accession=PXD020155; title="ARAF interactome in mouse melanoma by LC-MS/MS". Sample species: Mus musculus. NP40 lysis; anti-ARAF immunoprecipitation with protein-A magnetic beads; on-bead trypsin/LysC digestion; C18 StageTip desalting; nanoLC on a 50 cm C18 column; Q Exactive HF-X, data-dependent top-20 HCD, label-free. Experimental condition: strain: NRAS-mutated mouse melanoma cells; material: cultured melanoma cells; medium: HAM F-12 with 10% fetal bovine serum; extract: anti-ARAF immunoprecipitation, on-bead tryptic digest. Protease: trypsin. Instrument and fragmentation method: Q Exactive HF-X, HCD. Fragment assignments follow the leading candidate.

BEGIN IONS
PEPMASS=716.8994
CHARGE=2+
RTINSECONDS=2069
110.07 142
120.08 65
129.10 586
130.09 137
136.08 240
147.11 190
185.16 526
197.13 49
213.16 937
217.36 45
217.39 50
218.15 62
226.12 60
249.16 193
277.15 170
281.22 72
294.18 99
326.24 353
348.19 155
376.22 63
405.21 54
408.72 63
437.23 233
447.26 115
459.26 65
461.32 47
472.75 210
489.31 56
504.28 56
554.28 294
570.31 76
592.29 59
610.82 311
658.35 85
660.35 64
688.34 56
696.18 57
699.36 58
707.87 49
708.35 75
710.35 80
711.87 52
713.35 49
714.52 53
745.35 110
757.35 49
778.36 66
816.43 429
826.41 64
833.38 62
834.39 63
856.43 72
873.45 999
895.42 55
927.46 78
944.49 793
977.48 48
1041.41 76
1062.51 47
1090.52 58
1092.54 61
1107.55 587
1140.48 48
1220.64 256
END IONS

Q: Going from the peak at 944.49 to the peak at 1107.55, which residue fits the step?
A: A difference of 163.06 is observed; it matches tyrosine (Y), residue mass 163.06.

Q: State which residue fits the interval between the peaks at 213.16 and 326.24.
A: The match is leucine or isoleucine (L/I): gap 113.08, residue mass 113.08.

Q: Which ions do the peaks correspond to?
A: 147.11 y1 +K, 504.28 y4 +NSR, 816.43 y7 +PNT, 408.72 y7^2, 873.45 y8 +G, 437.23 y8^2, 944.49 y9 +A, 472.75 y9^2, 1107.55 y10 +Y, 554.28 y10^2, 1220.64 y11 +I, 610.82 y11^2, 660.35 y12^2 +V, 213.16 b2 +LV, 326.24 b3 +I, 489.31 b4 +Y, 129.10 y1-18, 130.09 y1-17, 856.43 y8-17, 927.46 y9-17, 1090.52 y10-17, 185.16 a2, 461.32 a4, 226.12 internal AGP, 249.16 internal IY-28, 277.15 internal IY, 348.19 internal IYA, 376.22 internal VIY, 405.21 internal IYAG, 447.26 internal VIYA, 136.08 imm. Y

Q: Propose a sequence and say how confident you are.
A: LVIYAGPNTNSRK
How sure: firm

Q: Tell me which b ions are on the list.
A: b2, b3 and b4.